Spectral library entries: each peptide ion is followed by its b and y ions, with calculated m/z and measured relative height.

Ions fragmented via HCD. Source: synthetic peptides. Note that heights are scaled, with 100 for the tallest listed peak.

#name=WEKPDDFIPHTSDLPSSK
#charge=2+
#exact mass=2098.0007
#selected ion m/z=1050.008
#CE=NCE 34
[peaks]
> 147.1128   11 y(1)
> 234.1448   14 y(2)
> 316.1292   27 b(2)
> 321.1768   9 y(3)
> 418.2296   51 y(4)
> 531.3137   25 y(5)
> 633.3011   11 b(10) 2+
> 828.3992   14 y(15) 2+
> 834.4203   9 y(8)
> 892.4467   11 y(16) 2+
> 971.4792   8 y(9)
> 1031.4833   12 b(8)
> 1068.5320   100 y(10)
> 1328.6844   10 y(12)
> 1655.7911   27 y(15)

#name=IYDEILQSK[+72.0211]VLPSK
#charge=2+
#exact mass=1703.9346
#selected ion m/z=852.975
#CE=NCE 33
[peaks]
> 147.1128   17 y(1)
> 234.1448   17 y(2)
> 277.1547   17 b(2)
> 331.1976   100 y(3)
> 392.1816   26 b(3)
> 444.2816   39 y(4)
> 521.2242   45 b(4)
> 543.3501   9 y(5)
> 634.3083   11 b(5)
> 747.3923   8 b(6)
> 830.4982   22 y(7)
> 958.5568   27 y(8)
> 1071.6409   52 y(9)
> 1184.7249   16 y(10)
> 1313.7675   6 y(11)
> 1428.7944   24 y(12)

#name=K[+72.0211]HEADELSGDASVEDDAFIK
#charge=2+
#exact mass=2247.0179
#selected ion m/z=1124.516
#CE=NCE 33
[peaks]
> 147.1128   18 y(1)
> 260.1969   25 y(2)
> 338.1823   100 b(2)
> 407.2653   15 y(3)
> 467.2249   43 b(3)
> 478.3024   23 y(4)
> 538.2620   11 b(4)
> 577.7516   10 b(10) 2+
> 593.3293   20 y(5)
> 653.2889   24 b(5)
> 708.3563   10 y(6)
> 782.3315   29 b(6)
> 837.3989   15 y(7)
> 885.8687   10 b(16) 2+
> 895.4156   24 b(7)
> 936.4673   11 y(8)
> 982.4476   9 b(8)
> 1023.4993   15 y(9)
> 1094.5364   10 y(10)
> 1154.4960   16 b(10)
> 1312.5652   16 b(12)
> 1353.6168   15 y(13)
> 1781.8076   11 y(17)
> 1841.7672   11 b(17)
> 1910.8502   11 y(18)

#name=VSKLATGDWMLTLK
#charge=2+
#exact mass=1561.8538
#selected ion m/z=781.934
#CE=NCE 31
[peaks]
> 147.1128   17 y(1)
> 187.1077   7 b(2)
> 260.1969   14 y(2)
> 315.2027   26 b(3)
> 361.2445   23 y(3)
> 428.2867   54 b(4)
> 474.3286   17 y(4)
> 499.3239   20 b(5)
> 600.3715   9 b(6)
> 605.3691   10 y(5)
> 652.3394   1 b(12) 2+
> 688.8840   43 y(12) 2+
> 732.4000   23 y(13) 2+
> 772.4199   11 b(8)
> 791.4484   24 y(6)
> 906.4753   7 y(7)
> 958.4993   1 b(9)
> 963.4968   39 y(8)
> 1064.5444   61 y(9)
> 1089.5398   6 b(10)
> 1135.5817   100 y(10)
> 1202.6238   4 b(11)
> 1248.6656   57 y(11)
> 1303.6715   3 b(12)
> 1376.7606   4 y(12)

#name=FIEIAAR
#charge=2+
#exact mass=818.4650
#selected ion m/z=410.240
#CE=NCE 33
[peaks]
> 175.1190   20 y(1)
> 246.1561   4 y(2)
> 261.1598   8 b(2)
> 317.1932   13 y(3)
> 390.2024   2 b(3)
> 430.2773   32 y(4)
> 559.3198   100 y(5)
> 672.4039   16 y(6)

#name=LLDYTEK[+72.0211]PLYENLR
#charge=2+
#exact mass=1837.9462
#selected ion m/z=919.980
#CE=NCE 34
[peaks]
> 175.1190   7 y(1)
> 227.1754   8 b(2)
> 288.2030   2 y(2)
> 342.2024   18 b(3)
> 402.2459   7 y(3)
> 452.7480   1 y(7) 2+
> 468.2397   1 b(7) 2+
> 505.2657   1 b(4)
> 531.2885   4 y(4)
> 552.8060   1 y(8) 2+
> 606.3134   1 b(5)
> 694.3519   7 y(5)
> 735.3560   1 b(6)
> 807.4359   4 y(6)
> 904.4887   100 y(7)
> 935.4720   1 b(7)
> 1104.6047   25 y(8)
> 1233.6473   23 y(9)
> 1334.6951   24 y(10)
> 1497.7584   7 y(11)
> 1612.7853   12 y(12)

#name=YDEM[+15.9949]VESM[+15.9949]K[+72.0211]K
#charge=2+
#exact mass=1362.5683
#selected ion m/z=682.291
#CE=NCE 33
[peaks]
> 147.1128   26 y(1)
> 279.0975   72 b(2)
> 347.2289   38 y(2)
> 405.2073   2 y(6) 2+
> 408.1401   45 b(3)
> 478.7250   7 y(7) 2+
> 494.2643   17 y(3)
> 543.2463   4 y(8) 2+
> 555.1755   26 b(4)
> 581.2963   73 y(4)
> 609.2386   3 b(9) 2+
> 654.2440   4 b(5)
> 710.3389   100 y(5)
> 809.4073   72 y(6)
> 870.3186   1 b(7)
> 956.4427   25 y(7)
> 1085.4854   15 y(8)
> 1200.5122   22 y(9)

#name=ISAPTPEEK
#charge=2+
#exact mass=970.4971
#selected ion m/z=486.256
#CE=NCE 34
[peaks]
> 147.1128   9 y(1)
> 201.1234   18 b(2)
> 251.6290   2 y(4) 2+
> 272.1605   1 b(3)
> 276.1554   18 y(2)
> 350.6792   21 y(6) 2+
> 386.1978   4 y(7) 2+
> 405.1980   4 y(3)
> 502.2508   100 y(4)
> 603.2985   18 y(5)
> 700.3512   56 y(6)
> 771.3883   22 y(7)
> 858.4203   49 y(8)

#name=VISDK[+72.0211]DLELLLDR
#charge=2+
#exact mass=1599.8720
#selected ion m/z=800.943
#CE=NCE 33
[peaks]
> 175.1190   24 y(1)
> 213.1598   20 b(2)
> 290.1459   10 y(2)
> 300.1918   3 b(3)
> 403.2299   17 y(3)
> 415.2187   3 b(4)
> 516.3140   18 y(4)
> 593.8375   2 y(9) 2+
> 615.3348   1 b(5)
> 629.3981   23 y(5)
> 730.3618   3 b(6)
> 758.4407   28 y(6)
> 871.5247   30 y(7)
> 972.4884   2 b(8)
> 986.5517   45 y(8)
> 1186.6677   23 y(9)
> 1301.6947   21 y(10)
> 1388.7268   100 y(11)
> 1501.8108   3 y(12)